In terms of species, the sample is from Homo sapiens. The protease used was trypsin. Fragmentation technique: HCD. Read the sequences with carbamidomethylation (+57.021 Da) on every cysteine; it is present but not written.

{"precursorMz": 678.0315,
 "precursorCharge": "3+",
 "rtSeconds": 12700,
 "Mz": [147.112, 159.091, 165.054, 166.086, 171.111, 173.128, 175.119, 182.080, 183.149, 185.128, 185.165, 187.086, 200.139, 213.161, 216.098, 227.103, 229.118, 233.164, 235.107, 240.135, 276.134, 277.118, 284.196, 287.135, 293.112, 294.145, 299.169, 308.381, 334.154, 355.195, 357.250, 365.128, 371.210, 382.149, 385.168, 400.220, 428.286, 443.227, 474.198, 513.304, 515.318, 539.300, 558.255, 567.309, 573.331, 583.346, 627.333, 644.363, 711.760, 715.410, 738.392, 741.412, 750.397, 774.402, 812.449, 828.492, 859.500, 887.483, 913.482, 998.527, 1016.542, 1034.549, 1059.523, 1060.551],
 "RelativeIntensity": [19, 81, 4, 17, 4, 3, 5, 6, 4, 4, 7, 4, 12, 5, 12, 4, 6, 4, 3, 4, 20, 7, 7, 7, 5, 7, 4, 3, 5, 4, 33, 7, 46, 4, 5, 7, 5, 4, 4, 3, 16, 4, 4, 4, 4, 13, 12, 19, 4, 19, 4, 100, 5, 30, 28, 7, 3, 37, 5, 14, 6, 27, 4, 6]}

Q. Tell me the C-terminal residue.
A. The residue is lysine (K).

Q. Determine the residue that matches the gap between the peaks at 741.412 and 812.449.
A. Peak-to-peak difference 71.037; matches alanine (A), residue mass 71.037.

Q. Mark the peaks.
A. 147.112 = y1 +K | 357.250 = y3 +PL | 428.286 = y4 +A | 515.318 = y5 +S | 644.363 = y6 +E | 741.412 = y7 +P | 371.210 = y7(2+) | 812.449 = y8 +A | 998.527 = y9 +W | 171.111 = b1 +(+42.01)-K | 627.333 = b5 | 774.402 = b6 +F | 887.483 = b7 +I | 1034.549 = b8 +F | 1016.542 = b8-H2O | 185.165 = int. LV-CO | 213.161 = int. LV | 227.103 = int. PE | 229.118 = int. DL | 334.154 = int. FW | 385.168 = int. APES | 159.091 = imm(W)

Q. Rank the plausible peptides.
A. (+42.01)-KEDLVFIFWAPESAPLK
Probability correct: 99%

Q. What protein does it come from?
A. Cofilin-1 (CFL1, P23528), residues 96 to 112; the same sequence is also encoded elsewhere (other genes: 1).